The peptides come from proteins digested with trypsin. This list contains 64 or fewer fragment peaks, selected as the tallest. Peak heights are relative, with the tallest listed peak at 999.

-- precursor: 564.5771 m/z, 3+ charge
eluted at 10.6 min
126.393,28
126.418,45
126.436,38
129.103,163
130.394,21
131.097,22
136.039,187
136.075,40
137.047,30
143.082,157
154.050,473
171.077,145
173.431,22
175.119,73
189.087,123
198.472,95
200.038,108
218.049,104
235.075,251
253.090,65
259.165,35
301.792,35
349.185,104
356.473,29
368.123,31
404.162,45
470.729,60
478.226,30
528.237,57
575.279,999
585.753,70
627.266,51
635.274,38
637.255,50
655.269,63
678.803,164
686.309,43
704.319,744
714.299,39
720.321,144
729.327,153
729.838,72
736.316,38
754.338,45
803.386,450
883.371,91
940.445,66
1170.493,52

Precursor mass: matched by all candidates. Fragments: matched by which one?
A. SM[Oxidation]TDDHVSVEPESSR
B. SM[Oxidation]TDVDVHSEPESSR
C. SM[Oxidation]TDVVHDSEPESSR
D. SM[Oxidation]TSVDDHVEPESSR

D

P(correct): 0.99
Explained peaks:
- b2-CH4SO+, 171.077
- y1+, 175.119
- internal-TS, 189.087
- b2+, 235.075
- internal-DH, 253.090
- y3+, 349.185
- y8++, 470.729
- y4+, 478.226
- y9++, 528.237
- y5+, 575.279
- y10++, 585.753
- b6+, 637.255
- y12++, 678.803
- y6-H2O+, 686.309
- y6+, 704.319
- y13-H2O++, 720.321
- y13++, 729.327
- y7+, 803.386
- y8+, 940.445
- y10+, 1170.493